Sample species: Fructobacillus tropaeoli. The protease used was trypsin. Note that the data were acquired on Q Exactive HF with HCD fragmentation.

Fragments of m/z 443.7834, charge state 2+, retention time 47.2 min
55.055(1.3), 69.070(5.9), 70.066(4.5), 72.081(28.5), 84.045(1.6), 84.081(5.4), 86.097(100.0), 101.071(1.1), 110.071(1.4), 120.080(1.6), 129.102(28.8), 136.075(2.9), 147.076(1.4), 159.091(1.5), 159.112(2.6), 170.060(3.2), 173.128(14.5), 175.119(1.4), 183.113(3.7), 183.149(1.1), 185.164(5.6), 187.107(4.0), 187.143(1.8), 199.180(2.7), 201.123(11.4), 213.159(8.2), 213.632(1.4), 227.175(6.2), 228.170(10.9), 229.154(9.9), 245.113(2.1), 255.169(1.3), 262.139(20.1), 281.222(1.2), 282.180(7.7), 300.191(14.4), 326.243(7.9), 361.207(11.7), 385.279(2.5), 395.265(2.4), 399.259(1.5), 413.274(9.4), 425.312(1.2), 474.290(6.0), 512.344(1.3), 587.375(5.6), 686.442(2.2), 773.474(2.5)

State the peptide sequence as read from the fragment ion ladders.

A precursor at m/z 443.7834 with charge 2+ means a neutral mass of 885.552 Da.

y series, read from the C-terminus, beginning at water plus a proton (19.018):
y2 262.139: +243.121 = a mass that would fit D + K, or R + S
y3 361.207: +99.068 = V
y4 474.290: +113.083 = L/I
y5 587.375: +113.085 = L/I
y6 686.442: +99.067 = V
y7 773.474: +87.032 = S
Last y ion to whole peptide (MH+): 113.09 = L/I

b series read N-terminus first; origin at a proton (1.007):
b2 201.123: +200.116 = a mass that would fit L/I + S, or T + V
b3 300.191: +99.068 = V
b4 413.274: +113.083 = L/I

Partial sequence: LSVLLV(243.121 Da). Read L as L or I.

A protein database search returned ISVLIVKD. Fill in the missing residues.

The gap of 243.121 is KD, calculated 243.122.
Its calculated mass is 885.554 Da, and the precursor gives 885.552.

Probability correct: 99%
Interpreted peaks: {"V immonium": 72.081, "K-17 immonium": 84.081, "L/I immonium": 86.097, "int(SV-28)": 159.112, "a2": 173.128, "b2-18": 183.113, "int(VL-28)": 185.164, "int(SV)": 187.107, "int(LI-28)": 199.180, "b2": 201.123, "int(VL)": 213.159, "int(LI)": 227.175, "int(VK)": 228.170, "y2-17": 245.113, "y2": 262.139, "b3-18": 282.180, "b3": 300.191, "int(VLI)": 326.243, "y3": 361.207, "a4": 385.279, "b4-18": 395.265, "b4": 413.274, "int(VLIV)": 425.312, "y4": 474.290, "y5": 587.375, "y6": 686.442, "y7": 773.474}